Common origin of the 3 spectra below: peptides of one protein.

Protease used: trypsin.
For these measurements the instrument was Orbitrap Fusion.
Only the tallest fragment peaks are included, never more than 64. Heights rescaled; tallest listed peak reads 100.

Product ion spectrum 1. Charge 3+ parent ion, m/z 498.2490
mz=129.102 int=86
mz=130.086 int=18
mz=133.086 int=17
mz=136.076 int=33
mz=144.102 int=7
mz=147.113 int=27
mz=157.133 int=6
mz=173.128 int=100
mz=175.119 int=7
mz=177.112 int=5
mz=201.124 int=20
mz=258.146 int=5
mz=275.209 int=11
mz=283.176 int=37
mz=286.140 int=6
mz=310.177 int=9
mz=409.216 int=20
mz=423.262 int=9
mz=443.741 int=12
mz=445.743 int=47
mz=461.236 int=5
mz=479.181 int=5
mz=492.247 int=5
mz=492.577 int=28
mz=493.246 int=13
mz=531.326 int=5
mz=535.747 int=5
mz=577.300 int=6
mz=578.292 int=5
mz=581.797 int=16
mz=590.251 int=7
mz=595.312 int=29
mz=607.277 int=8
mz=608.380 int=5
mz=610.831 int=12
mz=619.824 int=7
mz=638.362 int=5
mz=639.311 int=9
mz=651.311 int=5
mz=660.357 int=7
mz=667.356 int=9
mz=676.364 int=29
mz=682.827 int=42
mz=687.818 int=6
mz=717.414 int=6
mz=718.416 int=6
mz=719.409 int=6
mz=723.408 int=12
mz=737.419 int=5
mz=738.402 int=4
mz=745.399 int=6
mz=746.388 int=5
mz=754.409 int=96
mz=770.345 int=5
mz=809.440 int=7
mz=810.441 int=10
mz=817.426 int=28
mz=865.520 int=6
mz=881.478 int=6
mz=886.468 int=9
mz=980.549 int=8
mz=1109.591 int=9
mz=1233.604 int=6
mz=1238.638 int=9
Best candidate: KSDFEYKGDLYK - 0.99
Labelled peaks: {"y1-H2O": 129.102, "y1-NH3": 130.086, "imm(Y)": 136.076, "y1": 147.113, "int. GDL": 286.140, "y2": 310.177, "y3": 423.262, "y7++": 443.741, "int. SDFE": 479.181, "precursor-H2O+++": 492.247, "precursor-NH3+++": 492.577, "b9++": 535.747, "y5-H2O": 577.300, "y5-NH3": 578.292, "y9++": 581.797, "b5-NH3": 590.251, "y5": 595.312, "b5": 607.277, "y10++": 639.311, "y11++": 682.827, "y6": 723.408, "b6": 770.345, "y7": 886.468}

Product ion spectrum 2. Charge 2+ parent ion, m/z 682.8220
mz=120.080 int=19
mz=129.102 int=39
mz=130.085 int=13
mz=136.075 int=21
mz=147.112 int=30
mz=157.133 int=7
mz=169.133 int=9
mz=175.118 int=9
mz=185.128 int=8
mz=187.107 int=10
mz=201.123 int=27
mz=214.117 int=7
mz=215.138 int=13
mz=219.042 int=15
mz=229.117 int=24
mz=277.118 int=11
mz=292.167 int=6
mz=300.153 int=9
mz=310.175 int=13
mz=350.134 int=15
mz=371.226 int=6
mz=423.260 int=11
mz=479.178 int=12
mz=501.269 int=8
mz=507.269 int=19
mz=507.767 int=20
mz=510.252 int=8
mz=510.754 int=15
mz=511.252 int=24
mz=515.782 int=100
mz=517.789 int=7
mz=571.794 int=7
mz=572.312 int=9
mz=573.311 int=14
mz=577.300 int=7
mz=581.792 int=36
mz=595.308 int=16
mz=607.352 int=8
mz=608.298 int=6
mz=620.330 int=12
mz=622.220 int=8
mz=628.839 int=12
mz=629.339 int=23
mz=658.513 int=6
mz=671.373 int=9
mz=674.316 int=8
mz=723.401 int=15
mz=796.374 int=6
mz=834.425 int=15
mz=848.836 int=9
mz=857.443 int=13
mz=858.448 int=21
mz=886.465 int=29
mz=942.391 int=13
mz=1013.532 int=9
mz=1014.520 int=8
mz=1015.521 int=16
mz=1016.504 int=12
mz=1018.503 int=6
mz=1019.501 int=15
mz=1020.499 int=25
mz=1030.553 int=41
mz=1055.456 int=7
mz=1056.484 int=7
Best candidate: SDFEYKGDLYK - 0.99
Labelled peaks: {"imm(F)": 120.080, "y1-H2O": 129.102, "y1-NH3": 130.085, "imm(Y)": 136.075, "y1": 147.112, "y2-H2O": 292.167, "y2": 310.175, "b3": 350.134, "y3": 423.260, "b4": 479.178, "y5-H2O": 577.300, "y9++": 581.792, "y5": 595.308, "precursor-NH3++": 674.316, "y6": 723.401, "y7": 886.465, "b8": 942.391, "y8": 1015.521, "b9": 1055.456}

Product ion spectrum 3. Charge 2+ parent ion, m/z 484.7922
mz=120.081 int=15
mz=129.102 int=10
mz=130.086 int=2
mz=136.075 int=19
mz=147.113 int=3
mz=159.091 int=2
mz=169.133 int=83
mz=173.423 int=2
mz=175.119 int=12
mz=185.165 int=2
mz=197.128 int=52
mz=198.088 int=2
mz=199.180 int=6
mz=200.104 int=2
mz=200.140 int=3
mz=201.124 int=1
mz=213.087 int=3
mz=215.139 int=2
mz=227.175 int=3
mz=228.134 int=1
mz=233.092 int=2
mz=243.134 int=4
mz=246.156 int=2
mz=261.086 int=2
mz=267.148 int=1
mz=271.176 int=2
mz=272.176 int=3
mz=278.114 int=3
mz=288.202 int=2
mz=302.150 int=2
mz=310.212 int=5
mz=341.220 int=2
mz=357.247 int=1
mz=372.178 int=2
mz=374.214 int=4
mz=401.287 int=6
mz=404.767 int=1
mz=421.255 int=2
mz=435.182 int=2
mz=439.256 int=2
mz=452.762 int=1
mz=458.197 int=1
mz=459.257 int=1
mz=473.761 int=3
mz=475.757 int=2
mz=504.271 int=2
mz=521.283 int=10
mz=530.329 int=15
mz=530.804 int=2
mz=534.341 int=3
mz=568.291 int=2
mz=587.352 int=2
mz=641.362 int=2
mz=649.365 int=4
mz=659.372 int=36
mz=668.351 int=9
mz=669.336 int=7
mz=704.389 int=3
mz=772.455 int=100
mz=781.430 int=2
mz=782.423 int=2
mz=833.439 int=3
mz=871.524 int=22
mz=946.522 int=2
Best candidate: PVIEELIR - 0.99
Labelled peaks: {"a2": 169.133, "y1": 175.119, "b2": 197.128, "int. LI-CO": 199.180, "int. IE-CO": 215.139, "int. LI": 227.175, "int. IE": 243.134, "y2-NH3": 271.176, "y2": 288.202, "b3": 310.212, "int. IEE": 372.178, "y3": 401.287, "b4": 439.256, "y4": 530.329, "b5": 568.291, "y5-H2O": 641.362, "y5": 659.372, "y6": 772.455, "y7": 871.524}
Likely also present: GSAQNPDIFFQAR/3 at m/z 484.24, with y2 246.156, y3 374.214, b5 458.197, y4 521.283, y5 668.351, y6 781.430

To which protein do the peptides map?
Endosialidase (CLOSTASPAR_03182, C0D1P3, [Clostridium] asparagiforme).

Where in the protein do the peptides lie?
PVIEELIR (2-9), KSDFEYKGDLYK (29-40), SDFEYKGDLYK (30-40).

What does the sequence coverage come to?
17% of the protein: 20 of 116 residues.